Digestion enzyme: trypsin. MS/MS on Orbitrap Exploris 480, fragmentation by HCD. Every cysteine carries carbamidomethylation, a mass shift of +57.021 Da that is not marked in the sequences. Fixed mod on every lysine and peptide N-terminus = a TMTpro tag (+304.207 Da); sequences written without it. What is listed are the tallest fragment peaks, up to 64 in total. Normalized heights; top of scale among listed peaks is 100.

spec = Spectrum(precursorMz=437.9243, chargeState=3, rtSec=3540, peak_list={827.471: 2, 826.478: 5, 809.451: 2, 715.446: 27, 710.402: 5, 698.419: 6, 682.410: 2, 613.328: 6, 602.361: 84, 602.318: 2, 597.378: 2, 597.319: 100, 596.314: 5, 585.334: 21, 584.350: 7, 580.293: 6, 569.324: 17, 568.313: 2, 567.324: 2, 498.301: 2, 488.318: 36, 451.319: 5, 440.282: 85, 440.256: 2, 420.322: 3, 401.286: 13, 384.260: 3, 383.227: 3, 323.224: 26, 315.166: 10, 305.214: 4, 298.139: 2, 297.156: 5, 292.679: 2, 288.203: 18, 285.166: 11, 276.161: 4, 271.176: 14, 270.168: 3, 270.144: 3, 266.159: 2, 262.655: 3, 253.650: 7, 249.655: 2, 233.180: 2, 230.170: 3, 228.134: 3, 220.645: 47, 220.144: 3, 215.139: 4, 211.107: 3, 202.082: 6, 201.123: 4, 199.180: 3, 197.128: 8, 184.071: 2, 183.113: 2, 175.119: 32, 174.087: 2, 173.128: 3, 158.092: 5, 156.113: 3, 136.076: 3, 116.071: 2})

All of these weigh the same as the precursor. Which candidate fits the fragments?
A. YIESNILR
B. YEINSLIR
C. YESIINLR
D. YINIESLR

Option: B; peptide: YEINSLIR. Per candidate, the matched b and y ions number 5 for A, 8 for B, 4 for C and 2 for D.

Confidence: 0.99
Marked peaks: 136.076 is Y immonium; 158.092 is y1-NH3; 173.128 is SL-CO internal; 174.087 is NS-CO internal; 175.119 is y1; 183.113 is SL-H2O internal; 184.071 is NS-H2O internal; 201.123 is SL internal; 202.082 is NS internal; 228.134 is IN internal; 271.176 is y2-NH3; 288.203 is y2; 292.679 is y5-H2O^2+; 297.156 is INS-H2O internal; 305.214 is tag ion; 315.166 is INS internal; 384.260 is y3-NH3; 401.286 is y3; 440.282 is a1; 488.318 is y4; 569.324 is a2; 584.350 is y5-H2O; 585.334 is y5-NH3; 597.319 is b2; 602.361 is y5; 682.410 is a3; 698.419 is y6-NH3; 710.402 is b3; 715.446 is y6; 826.478 is y7-H2O